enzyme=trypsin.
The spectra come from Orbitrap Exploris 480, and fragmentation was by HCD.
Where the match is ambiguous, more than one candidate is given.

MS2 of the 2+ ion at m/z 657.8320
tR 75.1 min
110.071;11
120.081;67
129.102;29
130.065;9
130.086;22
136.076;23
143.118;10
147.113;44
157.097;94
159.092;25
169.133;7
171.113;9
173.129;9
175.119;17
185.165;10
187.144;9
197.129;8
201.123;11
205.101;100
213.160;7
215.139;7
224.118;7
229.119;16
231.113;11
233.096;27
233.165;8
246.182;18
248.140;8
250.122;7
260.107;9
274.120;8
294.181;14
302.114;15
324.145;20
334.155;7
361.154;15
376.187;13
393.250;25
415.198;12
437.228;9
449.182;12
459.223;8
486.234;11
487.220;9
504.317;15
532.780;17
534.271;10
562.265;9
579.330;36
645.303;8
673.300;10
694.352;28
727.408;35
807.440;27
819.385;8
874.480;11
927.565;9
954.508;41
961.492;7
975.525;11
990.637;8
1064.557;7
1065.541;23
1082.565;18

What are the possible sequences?
* TMQFLDWFVK (firm, 99%)

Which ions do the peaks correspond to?
y1 (147.113), y2 (246.182), y3 (393.250), y4 (579.330), y5 (694.352), y6 (807.440), y7 (954.508), y8 (1082.565), b2 (233.096), b3 (361.154), y1-H2O (129.102), y1-NH3 (130.086), y8-H2O (1064.557), y8-NH3 (1065.541), y8-H2O^2 (532.780), a2 (205.101), int. LD-CO (201.123), int. LD (229.119), int. MQ (260.107), int. DW-CO (274.120), int. DW (302.114), int. WF (334.155), int. FLD (376.187), int. LDW (415.198), int. DWF (449.182), int. FLDW (562.265), immonium F (120.081), immonium W (159.092)

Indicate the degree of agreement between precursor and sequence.
Referenced to the computed m/z of 657.8312, the error is +1.2 ppm.

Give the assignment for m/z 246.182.
Assignment for m/z 246.182: y2, i.e. the last 2 residues (VK), charge 1+.

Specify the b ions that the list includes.
b2 and b3.

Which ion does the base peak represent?
m/z 205.101 is due to a2, that is, the first 2 residues (TM), charge 1+, minus CO.